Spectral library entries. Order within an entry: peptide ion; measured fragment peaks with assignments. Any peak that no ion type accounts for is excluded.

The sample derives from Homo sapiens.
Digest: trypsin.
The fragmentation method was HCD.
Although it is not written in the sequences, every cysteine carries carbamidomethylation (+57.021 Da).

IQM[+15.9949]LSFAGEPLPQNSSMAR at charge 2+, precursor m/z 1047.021
- 1705.8577;5 <y16 isotope>
- 1704.8466;4 <y16>
- 1591.7728;14 <y15>
- 1504.7332;16 <y14>
- 1357.6688;30 <y13>
- 1286.6268;46 <y12>
- 1269.6047;3 <y12-NH3>
- 1229.6069;9 <y11>
- 1100.5614;100 <y10>
- 1083.5416;4 <y10-NH3>
- 993.4797;5 <b9>
- 975.4678;3 <b9-H2O>
- 929.4816;3 <b9-CH4SO>
- 890.4219;65 <y8>
- 873.3933;4 <y8-NH3>
- 807.4099;4 <b7>
- 736.3741;4 <b6>
- 665.3096;8 <y6>
- 571.2928;4 <b5-H2O>
- 551.2645;7 <y5>
- 502.2726;7 <b4>
- 464.2317;5 <y4>
- 389.1879;26 <b3>
- 372.1606;5 <b3-NH3>
- 348.1611;4 <M[+15.9949]LS internal>
- 330.1506;4 <M[+15.9949]LS-H2O internal>
- 325.1901;3 <b3-CH4SO>
- 276.1035;6 <QM[+15.9949] internal>
- 261.1292;8 <M[+15.9949]L internal>
- 246.1588;3 <y2>
- 242.1518;18 <b2>
- 233.1333;5 <M[+15.9949]L-CO internal>
- 226.1203;12 <PQ internal>
- 225.1252;3 <b2-NH3>
- 175.1203;5 <y1>
Conf.: near certain, 99%